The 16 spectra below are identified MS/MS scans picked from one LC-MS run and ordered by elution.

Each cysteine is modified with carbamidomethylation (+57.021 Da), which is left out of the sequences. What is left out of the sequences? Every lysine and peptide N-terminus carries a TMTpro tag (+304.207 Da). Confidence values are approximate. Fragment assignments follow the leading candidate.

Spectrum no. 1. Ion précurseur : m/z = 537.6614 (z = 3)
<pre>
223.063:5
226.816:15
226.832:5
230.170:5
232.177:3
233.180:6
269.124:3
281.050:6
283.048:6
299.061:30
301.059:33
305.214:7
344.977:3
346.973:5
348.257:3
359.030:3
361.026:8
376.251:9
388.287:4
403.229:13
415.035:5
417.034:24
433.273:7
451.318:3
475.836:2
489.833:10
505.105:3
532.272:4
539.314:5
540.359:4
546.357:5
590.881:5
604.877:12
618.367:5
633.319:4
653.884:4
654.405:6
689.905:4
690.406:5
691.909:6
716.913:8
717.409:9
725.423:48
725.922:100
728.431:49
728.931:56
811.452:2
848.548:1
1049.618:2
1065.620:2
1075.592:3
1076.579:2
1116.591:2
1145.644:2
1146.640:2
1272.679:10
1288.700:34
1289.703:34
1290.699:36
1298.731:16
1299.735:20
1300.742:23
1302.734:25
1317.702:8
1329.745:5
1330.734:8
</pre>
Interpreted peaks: 403.229 [y3 +VER], 532.272 [y4 +E], 633.319 [y5 +T], 1065.620 [y6 +K], 618.367 [y8^2 +GL], 376.251 [b1 +A], 433.273 [b2 +G], 546.357 [b3 +L], 489.833 [b4^2 +K], 540.359 [b5^2 +T], 604.877 [b6^2 +E], 348.257 [a1], 305.214 [cleaved tag]
Possible peptides:
  AGLKTEVER, probability 0.90

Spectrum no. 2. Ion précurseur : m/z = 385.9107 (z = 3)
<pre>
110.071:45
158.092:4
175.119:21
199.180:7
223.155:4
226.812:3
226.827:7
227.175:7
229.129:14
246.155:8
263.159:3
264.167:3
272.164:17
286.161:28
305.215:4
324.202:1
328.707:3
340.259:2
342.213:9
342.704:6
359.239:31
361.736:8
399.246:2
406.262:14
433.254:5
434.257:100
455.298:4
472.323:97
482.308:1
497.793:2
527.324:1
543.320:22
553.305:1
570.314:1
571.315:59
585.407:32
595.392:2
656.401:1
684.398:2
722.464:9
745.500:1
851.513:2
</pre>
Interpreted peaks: 175.119 [y1 +R], 246.155 [y2 +A], 359.239 [y3 +L], 472.323 [y4 +L], 585.407 [y5 +I], 722.464 [y6 +H], 361.736 [y6^2], 434.257 [b1 +E], 571.315 [b2 +H], 286.161 [b2^2], 684.398 [b3 +I], 342.704 [b3^2], 399.246 [b4^2 +L], 158.092 [y1-NH3], 229.129 [y2-NH3], 342.213 [y3-NH3], 455.298 [y4-NH3], 553.305 [b2-H2O], 406.262 [a1], 543.320 [a2], 656.401 [a3], 199.180 [internal IL-CO], 227.175 [internal IL], 340.259 [internal ILL], 110.071 [imm. H], 305.215 [cleaved tag]
Possible peptides:
  EHILLAR, probability 0.99

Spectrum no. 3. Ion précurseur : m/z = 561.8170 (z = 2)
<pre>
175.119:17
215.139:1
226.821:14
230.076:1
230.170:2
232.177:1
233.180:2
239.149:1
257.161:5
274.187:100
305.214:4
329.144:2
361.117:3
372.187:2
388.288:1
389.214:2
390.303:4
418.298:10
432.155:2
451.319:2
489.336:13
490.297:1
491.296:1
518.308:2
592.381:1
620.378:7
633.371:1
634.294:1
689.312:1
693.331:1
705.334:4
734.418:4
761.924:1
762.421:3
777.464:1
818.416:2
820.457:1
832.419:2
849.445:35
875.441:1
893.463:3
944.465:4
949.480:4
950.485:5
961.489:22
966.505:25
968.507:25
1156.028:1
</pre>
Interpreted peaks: 175.119 [y1 +R], 274.187 [y2 +V], 389.214 [y3 +D], 634.294 [y5 +MN], 705.334 [y6 +A], 418.298 [b1 +L], 489.336 [b2 +A], 620.378 [b3 +M], 734.418 [b4 +N], 849.445 [b5 +D], 257.161 [y2-NH3], 372.187 [y3-NH3], 832.419 [b5-NH3], 390.303 [a1], 592.381 [a3], 230.076 [internal ND], 329.144 [internal NDV], 361.117 [internal MND], 432.155 [internal AMND], 305.214 [cleaved tag]
Possible peptides:
  LAMNDVR, probability 0.99

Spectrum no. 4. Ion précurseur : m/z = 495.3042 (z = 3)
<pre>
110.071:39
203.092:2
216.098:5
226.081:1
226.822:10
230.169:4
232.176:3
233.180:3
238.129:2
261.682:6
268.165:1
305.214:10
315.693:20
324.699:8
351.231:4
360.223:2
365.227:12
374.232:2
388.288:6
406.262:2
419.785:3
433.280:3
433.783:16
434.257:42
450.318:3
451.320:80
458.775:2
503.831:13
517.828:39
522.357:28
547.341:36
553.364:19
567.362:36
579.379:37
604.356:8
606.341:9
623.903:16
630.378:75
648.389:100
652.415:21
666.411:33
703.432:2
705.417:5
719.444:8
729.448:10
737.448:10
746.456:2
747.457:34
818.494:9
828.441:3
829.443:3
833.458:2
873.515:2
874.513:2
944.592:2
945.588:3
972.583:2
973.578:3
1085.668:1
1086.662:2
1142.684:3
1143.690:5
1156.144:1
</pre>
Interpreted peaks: 451.320 [y1 +K], 522.357 [y2 +A], 261.682 [y2^2], 579.379 [y3 +G], 666.411 [y4 +S], 737.448 [y5 +A], 434.257 [b1 +E], 547.341 [b2 +I], 648.389 [b3 +T], 747.457 [b4 +V], 818.494 [b5 +A], 719.444 [y5-H2O], 360.223 [y5-H2O^2], 630.378 [b3-H2O], 729.448 [b4-H2O], 406.262 [a1], 216.098 [internal ASG], 305.214 [cleaved tag]
Possible peptides:
  EITVASGAK, probability 0.99

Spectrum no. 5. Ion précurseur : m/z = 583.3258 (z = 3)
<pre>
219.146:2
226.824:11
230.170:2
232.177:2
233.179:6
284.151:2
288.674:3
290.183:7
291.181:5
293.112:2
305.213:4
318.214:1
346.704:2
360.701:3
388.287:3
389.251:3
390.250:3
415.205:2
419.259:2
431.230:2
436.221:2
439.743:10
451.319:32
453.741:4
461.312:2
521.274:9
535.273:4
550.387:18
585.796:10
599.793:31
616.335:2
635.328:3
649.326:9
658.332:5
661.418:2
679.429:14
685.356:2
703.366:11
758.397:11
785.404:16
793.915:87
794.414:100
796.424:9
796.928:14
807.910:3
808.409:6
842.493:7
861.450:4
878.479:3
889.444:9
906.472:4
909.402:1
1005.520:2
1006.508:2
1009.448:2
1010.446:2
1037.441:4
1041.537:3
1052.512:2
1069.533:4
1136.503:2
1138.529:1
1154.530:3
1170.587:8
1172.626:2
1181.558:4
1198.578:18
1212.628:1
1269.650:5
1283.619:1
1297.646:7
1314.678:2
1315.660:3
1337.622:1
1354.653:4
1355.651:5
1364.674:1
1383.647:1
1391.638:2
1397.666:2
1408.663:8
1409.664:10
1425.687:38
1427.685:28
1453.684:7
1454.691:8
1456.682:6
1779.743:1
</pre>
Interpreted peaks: 451.319 [y1 +K], 550.387 [y2 +V], 679.429 [y3 +E], 842.493 [y4 +Y], 1172.626 [y7 +GSW], 461.312 [b1 +R], 288.674 [b2^2 +D], 360.701 [b4^2 +GS], 906.472 [b5 +W], 453.741 [b5^2], 1069.533 [b6 +Y], 535.273 [b6^2], 1198.578 [b7 +E], 599.793 [b7^2], 1297.646 [b8 +V], 649.326 [b8^2], 661.418 [y3-H2O], 1269.650 [y8-H2O], 635.328 [y8-H2O^2], 616.335 [b3-NH3], 703.366 [b4-NH3], 889.444 [b5-NH3], 1052.512 [b6-NH3], 1181.558 [b7-NH3], 878.479 [a5], 1041.537 [a6], 1170.587 [a7], 305.213 [cleaved tag]
Possible peptides:
  RDGSWYEVK, probability 0.99

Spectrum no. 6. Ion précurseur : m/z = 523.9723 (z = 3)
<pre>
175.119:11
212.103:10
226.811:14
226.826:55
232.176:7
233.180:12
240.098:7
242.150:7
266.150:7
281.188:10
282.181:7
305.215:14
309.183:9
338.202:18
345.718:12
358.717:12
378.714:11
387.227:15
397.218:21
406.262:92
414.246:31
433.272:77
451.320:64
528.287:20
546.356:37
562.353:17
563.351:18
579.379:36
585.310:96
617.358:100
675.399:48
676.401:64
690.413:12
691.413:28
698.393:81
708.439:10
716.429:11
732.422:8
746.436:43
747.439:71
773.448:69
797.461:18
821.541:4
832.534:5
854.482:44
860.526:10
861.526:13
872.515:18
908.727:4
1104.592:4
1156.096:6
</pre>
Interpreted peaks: 175.119 [y1 +R], 414.246 [y4 +PAA], 528.287 [y5 +N], 585.310 [y6 +G], 698.393 [y7 +I], 797.461 [y8 +V], 854.482 [y9 +G], 406.262 [b1 +T], 617.358 [b3 +PN], 716.429 [b4 +V], 773.448 [b5 +G], 872.515 [b6 +V], 397.218 [y4-NH3], 212.103 [internal PN], 305.215 [cleaved tag]
Possible peptides:
  TPNVGVIGNPAAR, probability 0.99

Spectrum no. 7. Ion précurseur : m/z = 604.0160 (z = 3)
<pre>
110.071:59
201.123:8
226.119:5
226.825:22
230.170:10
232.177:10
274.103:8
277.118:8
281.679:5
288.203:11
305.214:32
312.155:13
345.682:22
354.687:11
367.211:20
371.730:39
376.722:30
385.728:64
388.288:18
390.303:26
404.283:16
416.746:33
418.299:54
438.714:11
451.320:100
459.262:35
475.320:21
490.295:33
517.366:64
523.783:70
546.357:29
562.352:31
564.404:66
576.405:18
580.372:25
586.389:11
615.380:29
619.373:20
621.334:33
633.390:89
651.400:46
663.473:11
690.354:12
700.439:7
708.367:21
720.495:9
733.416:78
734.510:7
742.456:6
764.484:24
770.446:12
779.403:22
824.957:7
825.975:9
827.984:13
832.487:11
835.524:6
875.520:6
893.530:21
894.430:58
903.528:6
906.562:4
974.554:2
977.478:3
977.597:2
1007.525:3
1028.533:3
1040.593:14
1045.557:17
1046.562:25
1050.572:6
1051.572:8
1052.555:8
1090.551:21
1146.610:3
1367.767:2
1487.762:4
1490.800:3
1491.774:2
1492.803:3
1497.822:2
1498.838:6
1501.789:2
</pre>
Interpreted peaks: 451.320 [y1 +K], 651.400 [y3 +AE], 764.484 [y4 +L], 893.530 [y5 +E], 1040.593 [y6 +F], 404.283 [b1 +V], 475.320 [b2 +A], 546.357 [b3 +A], 633.390 [b4 +S], 770.446 [b5 +H], 385.728 [b5^2], 459.262 [b6^2 +F], 1046.562 [b7 +E], 523.783 [b7^2], 562.352 [y2-H2O], 281.679 [y2-H2O^2], 875.520 [y5-H2O], 615.380 [b4-H2O], 376.722 [b5-H2O^2], 742.456 [a5], 277.118 [internal FE], 110.071 [imm. H], 305.214 [cleaved tag]
Possible peptides:
  VAASHFELAEK, probability 0.99

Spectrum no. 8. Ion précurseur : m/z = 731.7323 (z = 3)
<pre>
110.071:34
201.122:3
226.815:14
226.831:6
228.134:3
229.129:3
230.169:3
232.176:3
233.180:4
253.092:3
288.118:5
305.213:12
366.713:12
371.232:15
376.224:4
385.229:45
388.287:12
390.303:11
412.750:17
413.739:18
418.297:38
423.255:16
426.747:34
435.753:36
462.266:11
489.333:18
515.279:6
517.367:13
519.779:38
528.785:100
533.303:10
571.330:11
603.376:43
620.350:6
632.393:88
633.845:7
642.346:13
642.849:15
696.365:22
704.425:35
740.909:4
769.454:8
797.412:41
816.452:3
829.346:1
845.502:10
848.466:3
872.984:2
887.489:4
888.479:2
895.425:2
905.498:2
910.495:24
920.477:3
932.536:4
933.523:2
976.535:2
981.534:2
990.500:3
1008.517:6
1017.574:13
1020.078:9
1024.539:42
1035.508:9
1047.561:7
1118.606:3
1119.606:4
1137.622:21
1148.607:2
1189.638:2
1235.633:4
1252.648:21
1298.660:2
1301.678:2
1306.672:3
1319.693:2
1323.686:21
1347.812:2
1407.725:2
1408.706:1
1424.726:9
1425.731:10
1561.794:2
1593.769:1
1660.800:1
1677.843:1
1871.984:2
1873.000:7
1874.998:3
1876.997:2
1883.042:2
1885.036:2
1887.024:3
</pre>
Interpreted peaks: 533.303 [y5], 696.365 [y6 +Y], 797.412 [y7 +T], 910.495 [y8 +L], 1024.539 [y9 +N], 1137.622 [y10 +I], 1252.648 [y11 +D], 1323.686 [y12 +A], 1424.726 [y13 +T], 1561.794 [y14 +H], 418.297 [b1 +I], 517.367 [b2 +V], 632.393 [b3 +D], 769.454 [b4 +H], 385.229 [b4^2], 435.753 [b5^2 +T], 528.785 [b7^2 +AD], 642.346 [b9^2 +IN], 229.129 [y2-NH3], 1119.606 [y10-H2O], 1235.633 [y11-NH3], 376.224 [b4-H2O^2], 426.747 [b5-H2O^2], 462.266 [b6-H2O^2], 519.779 [b7-H2O^2], 390.303 [a1], 201.122 [internal SI], 228.134 [internal IN], 253.092 [internal DH], 288.118 [internal TAD], 110.071 [imm. H], 305.213 [cleaved tag], 642.849 [b9^2 isotope], 1425.731 [y13 isotope]
Possible peptides:
  IVDHTADINLTYSSIAR, probability 0.99

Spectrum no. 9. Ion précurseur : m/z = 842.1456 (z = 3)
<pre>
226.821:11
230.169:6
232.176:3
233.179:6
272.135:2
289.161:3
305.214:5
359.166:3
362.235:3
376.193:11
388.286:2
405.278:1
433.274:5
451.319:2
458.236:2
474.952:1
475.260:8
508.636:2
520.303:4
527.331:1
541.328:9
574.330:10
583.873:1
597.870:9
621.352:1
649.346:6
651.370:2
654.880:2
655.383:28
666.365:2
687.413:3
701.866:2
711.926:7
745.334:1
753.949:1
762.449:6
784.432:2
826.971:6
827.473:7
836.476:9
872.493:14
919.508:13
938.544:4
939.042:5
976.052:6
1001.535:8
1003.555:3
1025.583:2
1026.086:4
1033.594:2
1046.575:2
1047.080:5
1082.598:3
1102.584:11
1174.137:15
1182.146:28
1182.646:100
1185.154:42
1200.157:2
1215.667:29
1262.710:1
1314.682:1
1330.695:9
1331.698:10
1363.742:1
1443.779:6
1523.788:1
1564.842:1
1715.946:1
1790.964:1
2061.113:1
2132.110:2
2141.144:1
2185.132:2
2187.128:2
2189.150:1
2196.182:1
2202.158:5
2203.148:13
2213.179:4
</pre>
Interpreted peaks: 289.161 [y3 +GGR], 376.193 [y4 +S], 475.260 [y5 +V], 574.330 [y6 +V], 687.413 [y7 +I], 872.493 [y9 +AN], 1001.535 [y10 +E], 1102.584 [y11 +T], 1215.667 [y12 +L], 1330.695 [y13 +D], 1443.779 [y14 +L], 938.544 [y15^2 +K], 1046.575 [y17^2 +SE], 362.235 [b1 +G], 433.274 [b2 +A], 520.303 [b3 +S], 649.346 [b4 +E], 541.328 [b5^2 +K], 597.870 [b6^2 +L], 655.383 [b7^2 +D], 711.926 [b8^2 +L], 762.449 [b9^2 +T], 826.971 [b10^2 +E], 919.508 [b12^2 +AN], 976.052 [b13^2 +I], 1025.583 [b14^2 +V], 272.135 [y3-NH3], 359.166 [y4-NH3], 458.236 [y5-NH3], 784.432 [y8-NH3], 405.278 [a2], 621.352 [a4], 836.476 [parent-NH3^3], 1262.710 [parent^2], 305.214 [cleaved tag], 827.473 [b10^2 isotope], 939.042 [y15^2 isotope], 1026.086 [b14^2 isotope], 1331.698 [y13 isotope]
Possible peptides:
  GASEKLDLTEANIVVSGGR, probability 0.99

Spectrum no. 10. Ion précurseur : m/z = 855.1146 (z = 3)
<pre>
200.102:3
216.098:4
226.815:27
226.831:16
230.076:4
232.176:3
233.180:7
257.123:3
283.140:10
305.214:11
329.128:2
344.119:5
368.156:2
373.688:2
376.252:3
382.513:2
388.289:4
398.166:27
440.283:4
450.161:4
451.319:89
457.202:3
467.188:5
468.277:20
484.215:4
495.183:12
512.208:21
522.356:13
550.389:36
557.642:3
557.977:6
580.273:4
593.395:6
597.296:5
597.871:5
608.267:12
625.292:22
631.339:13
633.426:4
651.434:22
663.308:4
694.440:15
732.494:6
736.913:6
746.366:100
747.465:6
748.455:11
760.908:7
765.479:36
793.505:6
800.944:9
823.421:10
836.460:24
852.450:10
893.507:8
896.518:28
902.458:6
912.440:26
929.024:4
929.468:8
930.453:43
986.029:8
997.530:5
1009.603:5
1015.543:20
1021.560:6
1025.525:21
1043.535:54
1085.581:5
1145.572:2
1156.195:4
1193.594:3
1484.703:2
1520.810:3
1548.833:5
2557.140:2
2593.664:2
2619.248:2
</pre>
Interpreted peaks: 451.319 [y1 +K], 550.389 [y2 +V], 651.434 [y3 +T], 765.479 [y4 +N], 896.518 [y5 +M], 1009.603 [y6 +L], 1520.810 [y11], 760.908 [y11^2], 468.277 [b1 +Y], 631.339 [b2 +Y], 746.366 [b3 +D], 930.453 [b5 +PS], 1043.535 [b6 +I], 633.426 [y3-H2O], 747.465 [y4-H2O], 748.455 [y4-NH3], 852.450 [y13-NH3^2], 912.440 [b5-H2O], 1025.525 [b6-H2O], 440.283 [a1], 902.458 [a5], 1015.543 [a6], 216.098 [internal NT], 230.076 [internal ND], 283.140 [internal PAN], 344.119 [internal NDN], 398.166 [internal PAND], 457.202 [internal NDNL], 512.208 [internal PANDN], 625.292 [internal PANDNL], 305.214 [cleaved tag]
Possible peptides:
  YYDPSIPANDNLMNTVK, probability 0.99

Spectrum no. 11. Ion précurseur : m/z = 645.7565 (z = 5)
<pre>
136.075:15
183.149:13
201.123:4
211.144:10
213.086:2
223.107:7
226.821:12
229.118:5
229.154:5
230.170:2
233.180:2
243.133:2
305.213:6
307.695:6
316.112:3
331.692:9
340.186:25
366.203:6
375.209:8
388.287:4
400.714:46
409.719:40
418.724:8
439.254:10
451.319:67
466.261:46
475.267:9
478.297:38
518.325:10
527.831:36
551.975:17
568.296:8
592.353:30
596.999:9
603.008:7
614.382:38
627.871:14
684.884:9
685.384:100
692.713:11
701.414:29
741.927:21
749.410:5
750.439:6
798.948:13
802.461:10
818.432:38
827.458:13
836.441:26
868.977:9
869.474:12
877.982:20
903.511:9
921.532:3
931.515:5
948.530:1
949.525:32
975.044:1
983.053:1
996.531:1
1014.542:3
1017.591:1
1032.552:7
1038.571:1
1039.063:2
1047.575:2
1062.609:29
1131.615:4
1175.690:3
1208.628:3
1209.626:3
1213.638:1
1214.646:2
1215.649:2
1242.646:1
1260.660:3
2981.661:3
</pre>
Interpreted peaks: 451.319 [y1 +K], 614.382 [y2 +Y], 307.695 [y2^2], 701.414 [y3 +S], 802.461 [y4 +T], 903.511 [y5 +T], 1032.552 [y6 +E], 1131.615 [y7 +V], 1260.660 [y8 +E], 478.297 [b3^2 +MSK], 527.831 [b4^2 +V], 592.353 [b5^2 +E], 627.871 [b6^2 +A], 685.384 [b7^2 +D], 741.927 [b8^2 +L], 798.948 [b9^2 +N], 827.458 [b10^2 +G], 877.982 [b11^2 +T], 983.053 [b13^2 +PI], 1047.575 [b14^2 +E], 1014.542 [y6-H2O], 1242.646 [y8-H2O], 868.977 [b11-H2O^2], 869.474 [b11-NH3^2], 1038.571 [b14-H2O^2], 1039.063 [b14-NH3^2], 183.149 [internal PI-CO], 201.123 [internal VE-CO], 211.144 [internal PI], 229.118 [internal VE], 243.133 [internal IE], 316.112 [internal EAD], 340.186 [internal PIE], 439.254 [internal PIEV], 568.296 [internal PIEVE], 136.075 [imm. Y], 305.213 [cleaved tag]
Possible peptides:
  MSKVEADLNGTPIEVETTSYK, probability 0.99
Likely also present: ATQGSSLLIP/2 at m/z 645.88, with 229.154 [y2], 749.410 [b5], 836.441 [b6], 949.525 [b7], 1062.609 [b8], 1175.690 [b9]

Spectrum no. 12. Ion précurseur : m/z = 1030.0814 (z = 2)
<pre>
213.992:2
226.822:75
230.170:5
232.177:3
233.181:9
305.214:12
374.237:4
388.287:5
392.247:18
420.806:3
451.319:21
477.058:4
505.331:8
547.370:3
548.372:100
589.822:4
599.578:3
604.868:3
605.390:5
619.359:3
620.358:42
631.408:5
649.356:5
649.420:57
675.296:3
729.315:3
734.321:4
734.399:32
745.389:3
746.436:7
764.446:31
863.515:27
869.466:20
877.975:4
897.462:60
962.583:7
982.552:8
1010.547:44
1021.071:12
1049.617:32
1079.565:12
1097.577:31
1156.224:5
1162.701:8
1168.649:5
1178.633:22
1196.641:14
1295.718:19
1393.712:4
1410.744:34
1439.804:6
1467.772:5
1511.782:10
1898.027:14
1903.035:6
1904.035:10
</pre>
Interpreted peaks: 451.319 [y1 +K], 548.372 [y2 +P], 649.420 [y3 +T], 764.446 [y4 +D], 863.515 [y5 +V], 962.583 [y6 +V], 1049.617 [y7 +S], 1162.701 [y8 +I], 1439.804 [y10 +NY], 392.247 [b1 +S], 505.331 [b2 +L], 620.358 [b3 +D], 734.399 [b4 +N], 897.462 [b5 +Y], 1010.547 [b6 +I], 1097.577 [b7 +S], 1196.641 [b8 +V], 1295.718 [b9 +V], 1410.744 [b10 +D], 1511.782 [b11 +T], 631.408 [y3-H2O], 746.436 [y4-H2O], 1079.565 [b7-H2O], 1178.633 [b8-H2O], 1393.712 [b10-NH3], 869.466 [a5], 982.552 [a6], 1168.649 [a8], 1021.071 [parent-H2O^2], 305.214 [cleaved tag]
Possible peptides:
  SLDNYISVVDTPK, probability 0.99

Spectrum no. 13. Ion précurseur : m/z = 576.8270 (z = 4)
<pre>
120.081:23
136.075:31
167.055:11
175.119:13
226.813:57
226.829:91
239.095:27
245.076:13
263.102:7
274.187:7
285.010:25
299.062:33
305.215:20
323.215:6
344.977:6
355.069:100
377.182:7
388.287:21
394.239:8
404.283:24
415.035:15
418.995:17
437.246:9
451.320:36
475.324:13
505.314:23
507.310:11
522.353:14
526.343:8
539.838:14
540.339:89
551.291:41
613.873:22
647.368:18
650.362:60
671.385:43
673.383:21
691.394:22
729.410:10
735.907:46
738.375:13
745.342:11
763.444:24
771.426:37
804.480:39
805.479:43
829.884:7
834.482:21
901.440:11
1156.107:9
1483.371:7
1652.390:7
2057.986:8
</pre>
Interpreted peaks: 175.119 [y1 +R], 274.187 [y2 +V], 437.246 [y3 +Y], 551.291 [y4 +N], 650.362 [y5 +V], 763.444 [y6 +I], 834.482 [y7 +A], 404.283 [b1 +V], 475.324 [b2 +A], 647.368 [b4 +GD], 540.339 [b5^2 +K], 613.873 [b6^2 +F], 671.385 [b7^2 +D], 735.907 [b8^2 +E], 771.426 [b9^2 +A], 377.182 [internal VNY], 120.081 [imm. F], 136.075 [imm. Y], 305.215 [cleaved tag]
Possible peptides:
  VAGDKFDEAIVNYVR, probability 0.99

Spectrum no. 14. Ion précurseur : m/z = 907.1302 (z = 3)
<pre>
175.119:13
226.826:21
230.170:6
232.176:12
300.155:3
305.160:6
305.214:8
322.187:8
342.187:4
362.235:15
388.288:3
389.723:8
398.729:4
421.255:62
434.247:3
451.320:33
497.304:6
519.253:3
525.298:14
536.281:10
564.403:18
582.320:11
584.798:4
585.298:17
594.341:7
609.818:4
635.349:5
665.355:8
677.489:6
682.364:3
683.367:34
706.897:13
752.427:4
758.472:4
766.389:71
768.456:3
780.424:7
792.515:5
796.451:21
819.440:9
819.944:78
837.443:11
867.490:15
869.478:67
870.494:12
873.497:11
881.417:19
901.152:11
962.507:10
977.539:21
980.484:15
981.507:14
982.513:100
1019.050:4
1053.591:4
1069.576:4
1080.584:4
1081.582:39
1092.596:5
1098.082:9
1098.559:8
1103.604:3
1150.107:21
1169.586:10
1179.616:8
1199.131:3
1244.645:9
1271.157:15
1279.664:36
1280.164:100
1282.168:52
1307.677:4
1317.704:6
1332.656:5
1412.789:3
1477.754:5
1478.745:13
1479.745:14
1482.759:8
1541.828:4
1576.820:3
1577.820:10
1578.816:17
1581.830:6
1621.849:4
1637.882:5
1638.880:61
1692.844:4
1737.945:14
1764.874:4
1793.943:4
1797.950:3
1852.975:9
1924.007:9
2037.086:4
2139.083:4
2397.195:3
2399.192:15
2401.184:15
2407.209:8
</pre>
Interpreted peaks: 451.320 [y1 +K], 564.403 [y2 +I], 677.489 [y3 +L], 792.515 [y4 +D], 1621.849 [y11], 594.341 [b3 +STT], 780.424 [b4 +W], 837.443 [b5 +G], 1098.559 [b7 +FN], 1169.586 [b8 +A], 1332.656 [b9 +Y], 819.440 [b5-H2O], 752.427 [a4], 305.214 [cleaved tag]
Possible peptides:
  STTWGFNAYSDEYTDLIK, probability 0.90
Likely also present: GYGTLADVPEKVDMVDVFR/3 at m/z 907.16, with 175.119 [y1], 322.187 [y2], 421.255 [y3], 525.298 [b2], 536.281 [y4], 582.320 [b3], 635.349 [y5], 683.367 [b4], 766.389 [y6], 796.451 [b5], 867.490 [b6], 881.417 [y7], 980.484 [y8], 982.513 [b7], 1081.582 [b8], 1307.677 [b10], 1412.789 [y9], 1541.828 [y10], 1638.880 [y11], 1737.945 [y12], 1852.975 [y13], 1924.007 [y14]

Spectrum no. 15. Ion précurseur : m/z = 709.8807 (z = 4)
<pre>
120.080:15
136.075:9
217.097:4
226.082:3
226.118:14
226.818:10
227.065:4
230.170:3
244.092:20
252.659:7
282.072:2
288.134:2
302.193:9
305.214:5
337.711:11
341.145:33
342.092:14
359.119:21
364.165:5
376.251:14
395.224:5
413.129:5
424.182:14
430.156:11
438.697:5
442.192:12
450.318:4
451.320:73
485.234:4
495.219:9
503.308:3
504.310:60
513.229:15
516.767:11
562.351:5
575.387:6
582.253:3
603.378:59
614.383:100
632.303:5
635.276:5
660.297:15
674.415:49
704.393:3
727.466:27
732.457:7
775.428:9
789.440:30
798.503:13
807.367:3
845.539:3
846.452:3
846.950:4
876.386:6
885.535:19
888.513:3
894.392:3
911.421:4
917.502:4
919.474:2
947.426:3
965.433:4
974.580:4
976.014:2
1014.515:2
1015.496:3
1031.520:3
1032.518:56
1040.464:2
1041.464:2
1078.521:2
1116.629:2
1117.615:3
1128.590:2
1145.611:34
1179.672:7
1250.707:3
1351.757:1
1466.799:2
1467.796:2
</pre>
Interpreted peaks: 451.320 [y1 +K], 614.383 [y2 +Y], 727.466 [y3 +L], 798.503 [y4 +A], 885.535 [y5 +S], 1179.672 [y7 +FF], 1250.707 [y8 +A], 1351.757 [y9 +T], 846.452 [y12^2 +PQD], 376.251 [b1 +A], 504.310 [b2 +Q], 603.378 [b3 +V], 674.415 [b4 +A], 789.440 [b5 +D], 917.502 [b6 +Q], 1032.518 [b7 +D], 1145.611 [b8 +I], 1014.515 [b7-H2O], 1015.496 [b7-NH3], 1128.590 [b8-NH3], 575.387 [a3], 1117.615 [a8], 226.118 [internal PQ], 244.092 [internal DQ], 341.145 [internal PQD], 359.119 [internal DQD], 430.156 [internal ADQD], 442.192 [internal PQDT], 513.229 [internal PQDTA], 660.297 [internal PQDTAF], 120.080 [imm. F], 136.075 [imm. Y], 305.214 [cleaved tag], 846.950 [y12^2 isotope]
Possible peptides:
  AQVADQDIPQDTAFFSALYK, probability 0.99

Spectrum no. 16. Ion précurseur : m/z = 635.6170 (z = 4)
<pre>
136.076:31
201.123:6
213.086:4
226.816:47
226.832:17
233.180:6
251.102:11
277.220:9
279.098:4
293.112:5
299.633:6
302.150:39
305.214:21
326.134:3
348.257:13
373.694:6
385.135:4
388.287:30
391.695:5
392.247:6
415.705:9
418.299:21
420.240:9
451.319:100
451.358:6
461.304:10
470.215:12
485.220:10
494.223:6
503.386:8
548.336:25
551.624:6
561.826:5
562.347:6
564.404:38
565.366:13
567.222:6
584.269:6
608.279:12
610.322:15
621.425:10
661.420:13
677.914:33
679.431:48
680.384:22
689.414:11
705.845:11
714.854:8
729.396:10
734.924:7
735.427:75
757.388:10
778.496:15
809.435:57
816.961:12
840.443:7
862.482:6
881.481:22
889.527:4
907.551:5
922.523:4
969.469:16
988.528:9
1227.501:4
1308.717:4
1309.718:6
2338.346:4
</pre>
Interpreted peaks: 451.319 [y1 +K], 564.404 [y2 +L], 679.431 [y3 +D], 778.496 [y4 +V], 418.299 [b1 +L], 565.366 [b2 +F], 809.435 [b4 +DE], 922.523 [b5 +I], 677.914 [b6^2 +K], 735.427 [b7^2 +D], 816.961 [b8^2 +Y], 881.481 [b9^2 +E], 988.528 [b11^2 +VD], 661.420 [y3-H2O], 889.527 [y5-H2O], 251.102 [internal DY-CO], 279.098 [internal DY], 293.112 [internal YE], 548.336 [internal KD], 840.443 [internal KDYE], 136.076 [imm. Y], 305.214 [cleaved tag]
Possible peptides:
  LFDEIKDYEVDLK, probability 0.99

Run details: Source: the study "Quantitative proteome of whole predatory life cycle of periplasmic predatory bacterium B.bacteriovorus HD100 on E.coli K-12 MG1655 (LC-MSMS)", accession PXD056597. The sample analysed here came from Bdellovibrio bacteriovorus HD100. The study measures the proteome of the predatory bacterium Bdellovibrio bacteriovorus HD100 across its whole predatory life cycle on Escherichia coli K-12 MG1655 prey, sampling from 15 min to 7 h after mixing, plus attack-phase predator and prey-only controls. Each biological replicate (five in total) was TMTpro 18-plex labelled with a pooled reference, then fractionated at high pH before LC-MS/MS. Conditions of this sample: strain: HD100 and K-12 MG1655; material: cell pellet; genotype: wild type; medium: Ca/HEPES buffer. Digestion was done with trypsin. Acquisition instrument: Orbitrap Fusion Lumos.